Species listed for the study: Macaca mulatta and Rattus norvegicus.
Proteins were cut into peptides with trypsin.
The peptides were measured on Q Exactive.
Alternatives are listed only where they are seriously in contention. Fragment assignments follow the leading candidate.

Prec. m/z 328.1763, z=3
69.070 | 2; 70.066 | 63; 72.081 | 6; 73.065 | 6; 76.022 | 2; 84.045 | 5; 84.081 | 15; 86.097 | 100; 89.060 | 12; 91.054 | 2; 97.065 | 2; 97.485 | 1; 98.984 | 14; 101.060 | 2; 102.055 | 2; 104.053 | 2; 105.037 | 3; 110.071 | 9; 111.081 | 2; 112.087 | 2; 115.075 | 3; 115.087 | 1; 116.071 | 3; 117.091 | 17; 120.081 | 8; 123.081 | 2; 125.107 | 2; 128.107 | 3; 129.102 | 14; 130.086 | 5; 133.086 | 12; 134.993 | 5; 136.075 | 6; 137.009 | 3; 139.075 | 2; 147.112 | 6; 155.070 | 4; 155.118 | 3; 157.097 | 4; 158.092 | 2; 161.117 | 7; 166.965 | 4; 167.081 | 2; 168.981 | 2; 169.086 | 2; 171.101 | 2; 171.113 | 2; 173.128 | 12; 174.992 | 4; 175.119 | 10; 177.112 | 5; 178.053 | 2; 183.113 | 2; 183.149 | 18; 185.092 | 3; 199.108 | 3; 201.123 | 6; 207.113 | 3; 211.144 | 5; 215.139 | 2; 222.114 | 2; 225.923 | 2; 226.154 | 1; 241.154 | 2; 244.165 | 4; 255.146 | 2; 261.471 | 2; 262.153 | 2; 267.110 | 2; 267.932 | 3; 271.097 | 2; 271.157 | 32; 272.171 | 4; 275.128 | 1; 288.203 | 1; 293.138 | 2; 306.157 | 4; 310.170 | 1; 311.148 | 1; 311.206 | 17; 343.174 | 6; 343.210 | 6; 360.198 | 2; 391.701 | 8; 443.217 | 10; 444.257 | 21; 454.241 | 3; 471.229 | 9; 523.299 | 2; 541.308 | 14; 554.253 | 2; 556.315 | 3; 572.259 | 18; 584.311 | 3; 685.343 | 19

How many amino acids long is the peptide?
The peptide has 8 residues.

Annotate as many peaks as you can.
P immonium at 70.066, E-H2O immonium at 84.045, L/I immonium at 86.097, E immonium at 102.055, M immonium at 104.053, H immonium at 110.071, R-NH3 immonium at 112.087, int. SP-CO at 157.097, y(1)-NH3 at 158.092, int. SP-H2O at 167.081, a(2) at 173.128, y(1) at 175.119, b(2)-H2O at 183.113, int. PL-CO at 183.149, int. SP at 185.092, b(2) at 201.123, int. PL at 211.144, y(3)²⁺ at 222.114, y(6)³⁺ at 261.471, int. EH at 267.110, y(2) at 306.157, y(5)²⁺ at 343.174, y(6)²⁺ at 391.701, y(3) at 443.217, y(4)-H2O at 554.253, y(4) at 572.259, y(5) at 685.343

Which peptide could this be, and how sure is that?
LSPLEHMR
Reliability: secure, 99%